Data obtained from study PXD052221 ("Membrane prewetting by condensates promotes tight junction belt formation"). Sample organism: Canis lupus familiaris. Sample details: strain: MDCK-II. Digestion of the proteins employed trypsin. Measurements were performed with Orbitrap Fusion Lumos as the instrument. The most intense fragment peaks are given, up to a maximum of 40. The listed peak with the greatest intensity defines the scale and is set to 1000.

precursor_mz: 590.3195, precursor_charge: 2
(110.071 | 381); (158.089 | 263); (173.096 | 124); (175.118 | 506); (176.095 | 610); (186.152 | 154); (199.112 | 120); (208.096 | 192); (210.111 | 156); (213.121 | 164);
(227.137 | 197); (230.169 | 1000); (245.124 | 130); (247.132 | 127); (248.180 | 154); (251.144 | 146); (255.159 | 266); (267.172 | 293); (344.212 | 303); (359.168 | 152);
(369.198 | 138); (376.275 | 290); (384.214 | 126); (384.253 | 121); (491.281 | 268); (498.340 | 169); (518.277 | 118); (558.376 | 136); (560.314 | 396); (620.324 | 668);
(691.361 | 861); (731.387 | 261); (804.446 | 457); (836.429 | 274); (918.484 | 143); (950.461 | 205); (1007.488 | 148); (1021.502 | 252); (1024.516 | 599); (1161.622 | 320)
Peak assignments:
y1+ +R: 175.12
y5+: 560.31
y7+ +FE: 836.43
b1+ +[TMT6plex]-N: 344.21
b2+ +F: 491.28
b3+ +E: 620.32
b4+ +A: 691.36
b5+ +L: 804.45
b6+ +N: 918.48
y2-NH3+: 245.12
y3-NH3+: 359.17
cleaved tag: 230.17
Ranked matches:
* [TMT6plex]-NFEALNSR 0.99
Modified residues: a TMT 6/10/11-plex tag on the N-terminus; Monoisotopic mass: 1178.6247 Da; Mass error: -0.2 ppm; Intensity explained: 45%; Backbone bonds with an ion: 7 of 7; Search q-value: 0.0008; Source protein: Chromodomain helicase DNA binding protein 3 (CHD3, A0A8C0NWP9); Location: 1059-1066; Protein's organism: Canis lupus; Neutral mass: 1178.624 Da; Residues the ladder does not order: none